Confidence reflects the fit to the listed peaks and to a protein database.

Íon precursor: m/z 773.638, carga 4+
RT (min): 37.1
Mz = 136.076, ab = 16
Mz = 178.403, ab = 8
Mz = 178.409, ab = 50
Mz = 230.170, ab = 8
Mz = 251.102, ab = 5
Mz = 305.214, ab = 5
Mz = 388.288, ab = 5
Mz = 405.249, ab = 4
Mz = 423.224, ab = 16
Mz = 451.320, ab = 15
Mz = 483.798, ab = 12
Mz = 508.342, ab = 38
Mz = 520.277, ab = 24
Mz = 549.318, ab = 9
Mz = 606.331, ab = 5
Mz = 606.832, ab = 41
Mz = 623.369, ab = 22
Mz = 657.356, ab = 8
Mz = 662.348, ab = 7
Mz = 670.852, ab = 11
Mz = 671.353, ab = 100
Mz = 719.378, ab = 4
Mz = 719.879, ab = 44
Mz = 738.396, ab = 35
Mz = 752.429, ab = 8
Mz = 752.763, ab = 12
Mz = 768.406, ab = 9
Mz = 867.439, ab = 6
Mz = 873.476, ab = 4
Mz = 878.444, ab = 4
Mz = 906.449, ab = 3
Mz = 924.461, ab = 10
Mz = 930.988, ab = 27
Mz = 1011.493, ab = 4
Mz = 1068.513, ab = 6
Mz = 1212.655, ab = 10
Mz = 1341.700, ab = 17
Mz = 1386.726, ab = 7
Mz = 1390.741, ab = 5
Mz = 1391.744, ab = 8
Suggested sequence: (tmtpro)-K(tmtpro)NDMDEPPPLDYGSGEDDGK(tmtpro) (confidence 99%)
Mods: a TMTpro tag on the N-terminus, a TMTpro tag on K1 and a TMTpro tag on K20
Formula: C114[13C]21H210N26[15N]6O47S
Calculated monoisotopic mass: 3090.5273 Da
Matched intensity: 77%
Organism: Homo sapiens
Measured neutral mass: 3090.523 Da
Assigned peaks: 136.076 is immonium Y | 305.214 is intact tag | 405.249 is internal PPPL | 423.224 is internal PPLD | 451.320 is y1+ | 483.798 is b3++ | 508.342 is y2+ | 520.277 is internal PPPLD | 549.318 is b4++ | 606.832 is b5++ | 623.369 is y3+ | 662.348 is b6-H2O++ | 671.353 is b6++ | 719.879 is b7++ | 738.396 is y4+ | 768.406 is b8++ | 867.439 is y5+ | 873.476 is b10++ | 906.449 is y6-H2O+ | 924.461 is y6+ | 930.988 is b11++ | 1011.493 is y7+ | 1068.513 is y8+ | 1212.655 is b5+ | 1341.700 is b6+

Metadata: The sample is from Homo sapiens. Enzymatic digestion was performed using trypsin. For these measurements the instrument was Orbitrap Fusion Lumos and fragmentation was done by HCD.